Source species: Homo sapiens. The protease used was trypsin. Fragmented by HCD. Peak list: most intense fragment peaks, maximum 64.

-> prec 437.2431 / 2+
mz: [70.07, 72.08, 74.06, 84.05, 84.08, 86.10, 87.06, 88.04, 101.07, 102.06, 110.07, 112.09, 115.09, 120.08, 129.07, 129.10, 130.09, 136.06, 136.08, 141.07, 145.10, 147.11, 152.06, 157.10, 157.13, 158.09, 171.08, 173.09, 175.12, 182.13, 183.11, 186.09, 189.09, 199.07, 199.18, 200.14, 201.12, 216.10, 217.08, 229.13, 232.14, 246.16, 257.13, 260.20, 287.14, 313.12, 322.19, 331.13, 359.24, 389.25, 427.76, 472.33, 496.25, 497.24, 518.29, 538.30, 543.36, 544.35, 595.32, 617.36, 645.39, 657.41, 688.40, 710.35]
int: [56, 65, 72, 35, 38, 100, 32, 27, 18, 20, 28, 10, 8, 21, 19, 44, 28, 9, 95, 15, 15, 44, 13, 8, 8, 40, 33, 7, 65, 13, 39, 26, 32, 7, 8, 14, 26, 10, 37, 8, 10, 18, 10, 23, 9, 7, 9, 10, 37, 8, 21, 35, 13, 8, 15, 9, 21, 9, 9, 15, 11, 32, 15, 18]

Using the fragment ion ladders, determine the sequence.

The precursor m/z of 437.2431 at charge 2+ translates to a neutral mass of 872.472 Da.

y ladder as read from the C-terminus, with water plus a proton (19.018) as the base:
y1 175.12: +156.10 = R
y2 246.16: +71.04 = A
y3 359.24: +113.08 = L/I
y4 472.33: +113.09 = L/I
y5 543.36: +71.03 = A
y6 657.41: +114.05 = N
The whole peptide (MH+) lies 216.07 above the last y ion, matching a gap (could be D + T, or E + S, in either order)

b ions read from the N-terminal end; the starting point is a proton (1.007):
b2 217.08: +216.07 = a gap (could be D + T, or E + S, in either order)
b3 331.13: +114.05 = N

These steps get as far as <216.07>NALLAR, leaving the gaps open. L = Leu or Ile.

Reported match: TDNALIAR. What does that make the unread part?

TD weighs 216.075, for the gap of 216.07.
Peptide mass: 872.472 Da (calculated).

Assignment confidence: 0.99
What each peak is: a1 = 74.06 | immonium L/I = 86.10 | immonium N = 87.06 | immonium D = 88.04 | immonium R-NH3 = 112.09 | y1-NH3 = 158.09 | y1 = 175.12 | a2 = 189.09 | b2-H2O = 199.07 | b2 = 217.08 | y2-NH3 = 229.13 | y2 = 246.16 | b3-H2O = 313.12 | b3 = 331.13 | y3 = 359.24 | y4 = 472.33 | y5 = 543.36 | y6 = 657.41